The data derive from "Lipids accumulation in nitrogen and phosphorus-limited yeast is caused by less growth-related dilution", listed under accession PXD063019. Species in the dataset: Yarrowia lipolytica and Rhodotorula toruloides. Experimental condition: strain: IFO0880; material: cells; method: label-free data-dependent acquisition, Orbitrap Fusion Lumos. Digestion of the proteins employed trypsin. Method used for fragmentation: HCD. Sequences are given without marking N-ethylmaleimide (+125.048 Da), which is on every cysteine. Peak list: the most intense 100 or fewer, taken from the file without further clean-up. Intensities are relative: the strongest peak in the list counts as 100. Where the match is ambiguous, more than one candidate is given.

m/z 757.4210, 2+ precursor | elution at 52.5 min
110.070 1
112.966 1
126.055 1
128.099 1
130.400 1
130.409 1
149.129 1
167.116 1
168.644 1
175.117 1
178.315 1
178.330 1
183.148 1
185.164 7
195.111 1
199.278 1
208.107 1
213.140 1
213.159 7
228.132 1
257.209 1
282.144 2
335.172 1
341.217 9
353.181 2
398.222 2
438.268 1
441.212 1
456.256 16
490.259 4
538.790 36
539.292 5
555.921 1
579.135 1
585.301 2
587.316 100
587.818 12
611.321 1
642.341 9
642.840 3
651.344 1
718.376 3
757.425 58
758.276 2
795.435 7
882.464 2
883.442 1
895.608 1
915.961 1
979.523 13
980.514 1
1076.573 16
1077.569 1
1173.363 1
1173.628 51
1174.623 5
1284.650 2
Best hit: IVQPPPSPLEPPSR
How sure: 0.99
Mods: none
Calculated monoisotopic mass: 1512.8300 Da
Precursor error: -1.7 ppm
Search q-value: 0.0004
Order not fixed by the main ion series: I1-V2, P8-L9, P11-S13
Annotated peaks: 175.117 = y1+, 456.256 = y4+, 585.301 = y5+, 795.435 = y7+, 398.222 = y7++, 882.464 = y8+, 979.523 = y9+, 490.259 = y9++, 1076.573 = y10+, 538.790 = y10++, 1173.628 = y11+, 587.316 = y11++, 651.344 = y12++, 213.159 = b2+, 341.217 = b3+, 438.268 = b4+, 1284.650 = y12-NH3+, 642.341 = y12-H2O++, 185.164 = a2+, 757.425 = prec++, 167.116 = internal-PP-CO, 195.111 = internal-PP, 228.132 = internal-VQ, 282.144 = internal-PPS, 539.292 = y10++ isotope, 587.818 = y11++ isotope, 642.840 = y12-H2O++ isotope, 1077.569 = y10+ isotope, 1174.623 = y11+ isotope